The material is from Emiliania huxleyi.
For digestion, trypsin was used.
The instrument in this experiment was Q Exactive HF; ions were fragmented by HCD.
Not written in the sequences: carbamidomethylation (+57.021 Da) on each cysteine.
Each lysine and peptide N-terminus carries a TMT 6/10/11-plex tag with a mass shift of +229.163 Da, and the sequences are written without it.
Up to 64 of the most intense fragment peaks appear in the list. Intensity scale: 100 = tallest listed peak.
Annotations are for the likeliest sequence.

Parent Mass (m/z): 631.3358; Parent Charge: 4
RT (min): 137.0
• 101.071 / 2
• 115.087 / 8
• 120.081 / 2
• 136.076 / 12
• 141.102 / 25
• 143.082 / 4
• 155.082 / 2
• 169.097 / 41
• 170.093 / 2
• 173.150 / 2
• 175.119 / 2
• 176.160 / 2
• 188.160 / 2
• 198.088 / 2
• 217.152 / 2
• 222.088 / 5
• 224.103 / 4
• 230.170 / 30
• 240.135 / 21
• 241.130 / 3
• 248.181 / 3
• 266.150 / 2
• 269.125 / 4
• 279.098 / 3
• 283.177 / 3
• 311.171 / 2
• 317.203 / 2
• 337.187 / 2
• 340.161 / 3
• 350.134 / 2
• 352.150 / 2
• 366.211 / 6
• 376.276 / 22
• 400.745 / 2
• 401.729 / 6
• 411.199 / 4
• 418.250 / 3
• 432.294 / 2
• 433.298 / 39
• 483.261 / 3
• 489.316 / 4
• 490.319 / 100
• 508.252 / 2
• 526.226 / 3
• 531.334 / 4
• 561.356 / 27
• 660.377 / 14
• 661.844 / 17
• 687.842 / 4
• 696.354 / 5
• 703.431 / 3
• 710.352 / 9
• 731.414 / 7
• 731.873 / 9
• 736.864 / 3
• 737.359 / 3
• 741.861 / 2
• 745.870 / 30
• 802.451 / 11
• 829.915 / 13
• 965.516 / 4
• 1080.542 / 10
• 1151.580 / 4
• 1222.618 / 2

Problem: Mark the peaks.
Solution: 115.087 [int AA-CO] | 136.076 [immonium Y] | 141.102 [int AP-CO] | 143.082 [int AA] | 169.097 [int AP] | 217.152 [y2^2] | 230.170 [tag ion] | 240.135 [int APA] | 266.150 [int PAP] | 279.098 [int YD] | 311.171 [int APAA] | 317.203 [b1] | 337.187 [int APAP] | 350.134 [int AYD] | 376.276 [y1] | 400.745 [y7^2] | 418.250 [b2] | 433.298 [y2] | 490.319 [y3] | 531.334 [b3] | 561.356 [y4] | 660.377 [b4] | 703.431 [y6] | 731.414 [b5] | 802.451 [b6] | 965.516 [b7] | 1080.542 [b8] | 1151.580 [b9] | 1222.618 [b10]

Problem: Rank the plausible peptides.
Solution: STLEAAYDAAM[Oxidation]NAPAPAAAGGK
Posterior probability: 0.85
Other possibilities: anything else, 0.15

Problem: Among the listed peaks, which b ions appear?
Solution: b1, b2, b3, b4, b5, b6, b7, b8, b9 and b10.

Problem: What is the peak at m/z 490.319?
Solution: What appears at m/z 490.319 is y3, namely the last 3 residues (GGK), charge 1+.

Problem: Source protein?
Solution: ferredoxin--NADP(+) reductase (EMIHUDRAFT_361737, R1FYC1), residues 50 to 71; it is shared, with other genes numbering 4.